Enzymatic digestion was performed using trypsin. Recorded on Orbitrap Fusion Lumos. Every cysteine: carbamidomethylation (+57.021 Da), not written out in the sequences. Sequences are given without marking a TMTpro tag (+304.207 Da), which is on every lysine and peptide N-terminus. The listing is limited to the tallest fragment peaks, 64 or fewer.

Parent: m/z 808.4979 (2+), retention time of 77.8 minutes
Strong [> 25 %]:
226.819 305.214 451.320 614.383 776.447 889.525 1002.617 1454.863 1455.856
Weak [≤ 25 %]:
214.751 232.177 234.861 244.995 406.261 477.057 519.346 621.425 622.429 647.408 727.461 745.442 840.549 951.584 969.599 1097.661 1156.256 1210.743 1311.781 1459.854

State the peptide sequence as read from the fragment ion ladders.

Precursor: m/z 808.4979; charge: 2+; neutral mass: 1614.981 Da.

y ladder as read from the C-terminus, with water plus a proton (19.018) as the base:
y1 451.320: +432.302 = K(+304.21)
y2 614.383: +163.063 = Y
y3 727.461: +113.078 = L/I
y4 840.549: +113.088 = L/I
y5 969.599: +129.050 = E
y 1097.661: +128.062 = a gap, perhaps Q, or A + G
y 1210.743: +113.082 = L/I
Delta mass, final y ion to intact peptide (MH+): 405.25 = T with the terminal +304.21

b ions, from the N-terminus, starting at a proton (1.007):
b1 406.261: +405.254 = T with the terminal +304.21
b2 519.346: +113.085 = L/I
b 647.408: +128.062 = a gap, perhaps Q, or A + G
b 776.447: +129.039 = E
b 889.525: +113.078 = L/I
b 1002.617: +113.092 = L/I
From the last b ion to the whole peptide (MH+ - H2O): 595.36 = a gap, perhaps K(+304.21) + Y

So far the sequence reads TL<gap 128.062>ELLYK, with masses in place of the unread parts. L is written for L/I.

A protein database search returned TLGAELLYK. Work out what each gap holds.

GA accounts for the 128.062 gap (calc. 128.059).
The whole peptide comes to 1614.984 Da, against 1614.981 measured.

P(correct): 0.99
Fragment ions: 451.320 (y1 +K), 614.383 (y2 +Y), 727.461 (y3 +L), 840.549 (y4 +L), 969.599 (y5 +E), 1097.661 (y7 +GA), 1210.743 (y8 +L), 406.261 (b1 +T), 519.346 (b2 +L), 647.408 (b4 +GA), 776.447 (b5 +E), 889.525 (b6 +L), 1002.617 (b7 +L), 951.584 (y5-H2O), 305.214 (intact tag)